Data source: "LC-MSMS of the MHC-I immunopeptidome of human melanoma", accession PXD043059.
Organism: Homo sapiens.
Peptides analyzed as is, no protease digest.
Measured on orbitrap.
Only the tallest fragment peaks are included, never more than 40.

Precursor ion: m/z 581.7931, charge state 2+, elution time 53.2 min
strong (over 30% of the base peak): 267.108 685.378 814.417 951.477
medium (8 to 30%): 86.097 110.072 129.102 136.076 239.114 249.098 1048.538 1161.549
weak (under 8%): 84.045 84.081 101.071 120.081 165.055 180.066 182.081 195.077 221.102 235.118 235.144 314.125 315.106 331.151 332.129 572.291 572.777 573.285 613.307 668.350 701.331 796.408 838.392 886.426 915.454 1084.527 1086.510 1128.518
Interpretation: NPHEPWNRL
Posterior probability: 99%
PTMs: none; Monoisotopic mass: 1161.5679 Da; Intensity explained: 72%; Bond coverage: 4 of 8; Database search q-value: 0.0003; From protein: Autism susceptibility gene 2 protein (AUTS2, Q8WXX7); Residues: 788-796; Order not shown by the fragments: P5-L9
Fragment ions: {"685.378": "y5", "951.477": "y7", "814.417": "y6", "267.108": "internal-HE", "110.072": "immonium H", "86.097": "immonium L/I", "239.114": "internal-HE-CO", "249.098": "internal-HE-H2O", "1048.538": "y8", "331.151": "b3-H2O", "796.408": "y6-H2O", "235.118": "internal-PH", "195.077": "b2-NH3", "573.285": "prec-NH3++", "572.777": "prec-H2O++", "84.045": "immonium E-H2O", "668.350": "y5-NH3", "332.129": "b3-NH3"}